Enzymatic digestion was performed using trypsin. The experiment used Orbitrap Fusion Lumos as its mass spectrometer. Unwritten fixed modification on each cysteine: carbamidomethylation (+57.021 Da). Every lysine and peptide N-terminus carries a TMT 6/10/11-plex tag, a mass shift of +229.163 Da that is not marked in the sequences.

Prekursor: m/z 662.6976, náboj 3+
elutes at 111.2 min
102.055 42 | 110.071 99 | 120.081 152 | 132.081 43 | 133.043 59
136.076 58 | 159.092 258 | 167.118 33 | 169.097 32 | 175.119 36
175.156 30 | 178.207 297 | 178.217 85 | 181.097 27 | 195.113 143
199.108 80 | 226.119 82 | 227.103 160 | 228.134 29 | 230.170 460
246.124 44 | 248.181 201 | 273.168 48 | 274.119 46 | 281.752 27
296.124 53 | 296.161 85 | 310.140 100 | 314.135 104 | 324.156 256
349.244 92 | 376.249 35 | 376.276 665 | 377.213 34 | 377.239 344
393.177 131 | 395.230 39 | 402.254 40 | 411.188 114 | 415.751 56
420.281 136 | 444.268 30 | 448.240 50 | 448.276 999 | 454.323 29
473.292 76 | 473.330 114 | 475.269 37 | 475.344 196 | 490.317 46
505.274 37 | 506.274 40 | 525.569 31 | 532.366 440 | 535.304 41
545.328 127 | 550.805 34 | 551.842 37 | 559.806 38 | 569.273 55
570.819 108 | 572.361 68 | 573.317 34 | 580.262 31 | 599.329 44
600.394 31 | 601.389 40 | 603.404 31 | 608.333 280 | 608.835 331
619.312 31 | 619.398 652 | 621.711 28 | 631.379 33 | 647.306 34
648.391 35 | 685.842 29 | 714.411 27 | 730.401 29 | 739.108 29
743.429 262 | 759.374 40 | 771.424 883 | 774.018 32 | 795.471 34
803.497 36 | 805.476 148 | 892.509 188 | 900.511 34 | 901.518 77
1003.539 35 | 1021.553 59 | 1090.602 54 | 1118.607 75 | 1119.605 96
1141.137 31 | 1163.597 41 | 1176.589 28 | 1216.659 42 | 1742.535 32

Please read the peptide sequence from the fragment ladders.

A precursor at m/z 662.6976 with charge 3+ means a neutral mass of 1985.071 Da.

Reading the y ions from the C-terminus, with water plus a proton (19.018) as the start:
y1 376.276: +357.258 = K(+229.16)
y2 475.344: +99.068 = V
y3 532.366: +57.022 = G
y4 619.398: +87.032 = S
y5 805.476: +186.078 = W
y6 892.509: +87.033 = S
y7 1021.553: +129.044 = E
y8 1118.607: +97.054 = P
Difference between MH+ and the last y ion: 867.47 = unidentified residues

From a start of one proton (1.007), the b ions read from the N-terminal end:
b1 377.239: +376.232 = F with the terminal +229.16
b2 448.276: +71.037 = A
b3 545.328: +97.052 = P
b5 771.424: +226.096 = a gap that fits E + P (order open)

Given the precursor mass, the b ion at 771.424 and the y ion at 1118.607 break bonds that are 97.05 apart: P

The steps fix FAP<gap 226.096>PPESWSGVK, where a mass stands for residues that they leave open.

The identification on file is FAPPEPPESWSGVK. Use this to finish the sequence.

226.096 Da is PE, whose residues add up to 226.095.
Whole peptide: calculated 1985.066 Da, measured 1985.071.

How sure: confident, 99%
Matched peaks: 102.055 is imm. E, 120.081 is imm. F, 159.092 is imm. W, 167.118 is internal PP-28, 169.097 is internal AP, 195.113 is internal PP, 199.108 is internal PE-28, 227.103 is internal PE, 230.170 is tag ion, 246.124 is internal SW-28, 274.119 is internal SW, 296.124 is internal PES-18, 314.135 is internal PES, 324.156 is internal PPE, 349.244 is a1, 376.276 is y1, 377.239 is b1, 411.188 is internal PPES, 420.281 is a2, 448.276 is b2, 475.344 is y2, 532.366 is y3, 545.328 is b3, 550.805 is y8-18^2+, 559.806 is y8^2+, 599.329 is y9-18^2+, 601.389 is y4-18, 608.333 is y9^2+, 608.835 is y9^2+ isotope, 619.398 is y4, 647.306 is internal PPEPPE, 743.429 is a5, 771.424 is b5, 805.476 is y5, 892.509 is y6, 1003.539 is y7-18, 1021.553 is y7, 1118.607 is y8, 1119.605 is y8 isotope, 1163.597 is b9-18